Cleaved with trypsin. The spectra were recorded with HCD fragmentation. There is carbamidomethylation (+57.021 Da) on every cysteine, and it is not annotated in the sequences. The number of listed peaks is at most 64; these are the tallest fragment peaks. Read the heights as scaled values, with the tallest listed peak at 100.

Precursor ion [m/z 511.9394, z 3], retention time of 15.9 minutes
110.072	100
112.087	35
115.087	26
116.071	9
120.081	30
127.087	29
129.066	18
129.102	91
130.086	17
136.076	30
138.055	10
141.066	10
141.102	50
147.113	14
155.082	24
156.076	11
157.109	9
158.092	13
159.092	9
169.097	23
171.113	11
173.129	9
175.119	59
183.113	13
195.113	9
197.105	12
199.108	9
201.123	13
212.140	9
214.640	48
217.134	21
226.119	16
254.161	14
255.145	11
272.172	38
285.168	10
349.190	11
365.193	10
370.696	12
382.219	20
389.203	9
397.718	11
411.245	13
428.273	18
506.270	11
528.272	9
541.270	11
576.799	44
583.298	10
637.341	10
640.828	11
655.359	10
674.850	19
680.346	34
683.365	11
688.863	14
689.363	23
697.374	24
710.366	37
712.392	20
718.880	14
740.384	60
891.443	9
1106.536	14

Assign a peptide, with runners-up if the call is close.
PAGRPFGGPPGDRPR
Match probability: 0.99
Close rivals: -

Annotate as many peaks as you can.
175.119 = y1, 272.172 = y2, 428.273 = y3, 214.640 = y3++, 697.374 = y6, 349.190 = y6++, 397.718 = y7++, 528.272 = y10++, 576.799 = y11++, 718.880 = y14++, 169.097 = b2, 226.119 = b3, 382.219 = b4, 683.365 = b7, 740.384 = b8, 370.696 = b8++, 1106.536 = b12, 680.346 = b14++, 157.109 = y1-H2O, 158.092 = y1-NH3, 254.161 = y2-H2O, 255.145 = y2-NH3, 411.245 = y3-NH3, 583.298 = y5-NH3, 389.203 = y7-NH3++, 891.443 = y9-NH3, 674.850 = y13-NH3++, 710.366 = y14-NH3++, 365.193 = b4-NH3, 141.102 = a2, 712.392 = a8, 127.087 = int(GP-CO), 129.066 = int(AG), 155.082 = int(GP), 195.113 = int(PP), 285.168 = int(AGR), 112.087 = imm. R-NH3, 120.081 = imm. F

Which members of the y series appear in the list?
y1, y2, y3, y6, y7, y10, y11 and y14.

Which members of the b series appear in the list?
b2, b3, b4, b7, b8, b12 and b14.

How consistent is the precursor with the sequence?
The m/z calculates to 511.9393, so the error is +0.2 ppm.

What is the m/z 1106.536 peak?
The ion b12 gives the peak at m/z 1106.536; it corresponds to the first 12 residues (PAGRPFGGPPGD), charge 1+.